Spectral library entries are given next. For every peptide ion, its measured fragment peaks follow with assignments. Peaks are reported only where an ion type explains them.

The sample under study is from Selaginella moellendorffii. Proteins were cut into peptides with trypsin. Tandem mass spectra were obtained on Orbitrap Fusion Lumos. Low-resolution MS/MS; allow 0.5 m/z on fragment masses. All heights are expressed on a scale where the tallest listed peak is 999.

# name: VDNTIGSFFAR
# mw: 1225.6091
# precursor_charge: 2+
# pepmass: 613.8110
|Product m/z|norm. int.|label|
|:---|:---|:---|
|399.42|77|y7++|
|430.33|74|b4+|
|525.45|208|b5-H2O+|
|540.36|92|y4+|
|543.43|292|b5+|
|564.62|103|y10++|
|582.33|91|b6-H2O+|
|604.81|999|precursor-H2O++|
|627.53|101|y5+|
|670.33|84|b7-NH3+|
|684.48|751|y6+|
|685.58|330|y6+ 13C|
|797.68|195|y7+|
|834.63|80|b8+|
|898.75|84|y8+|
Certainty: confident, 99%